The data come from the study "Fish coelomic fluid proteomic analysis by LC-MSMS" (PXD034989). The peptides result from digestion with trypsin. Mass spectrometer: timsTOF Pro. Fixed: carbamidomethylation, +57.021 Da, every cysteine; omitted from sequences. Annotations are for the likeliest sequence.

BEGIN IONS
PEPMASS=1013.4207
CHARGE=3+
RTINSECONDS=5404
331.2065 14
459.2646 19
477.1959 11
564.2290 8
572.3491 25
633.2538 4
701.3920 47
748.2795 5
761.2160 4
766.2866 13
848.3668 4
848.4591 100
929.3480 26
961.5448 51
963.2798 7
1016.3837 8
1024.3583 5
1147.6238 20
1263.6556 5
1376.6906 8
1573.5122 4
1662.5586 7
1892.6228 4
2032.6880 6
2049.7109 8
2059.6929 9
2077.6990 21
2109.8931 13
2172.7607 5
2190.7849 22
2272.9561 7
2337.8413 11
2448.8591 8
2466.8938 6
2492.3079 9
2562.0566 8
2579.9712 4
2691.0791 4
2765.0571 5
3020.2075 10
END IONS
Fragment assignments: y3 331.2065, y4 459.2646, b4 477.1959, b5 564.2290, y5 572.3491, b6-H2O 633.2538, y6 701.3920, b7-H2O 748.2795, b7 766.2866, y7 848.4591, b8 929.3480, y8 961.5448, b9 1016.3837, y9 1147.6238, y11 1376.6906, b14-H2O 1573.5122, b15 1662.5586, a18 2049.7109, b18-H2O 2059.6929, b18 2077.6990, y18 2109.8931, b19-H2O 2172.7607, b19 2190.7849, y19 2272.9561, b20 2337.8413, b21 2466.8938, y22 2562.0566, b22 2579.9712, y23 2691.0791, b24 2765.0571
Suggested sequence: AEFESSDYSDDDDDANDWLFELQGVR, probability 99%
PTMs: none; Calculated mass: 3037.2373 Da; Precursor mass error: +1.0 ppm; Bond coverage: 15 of 25; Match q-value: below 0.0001; Neutral mass: 3037.240 Da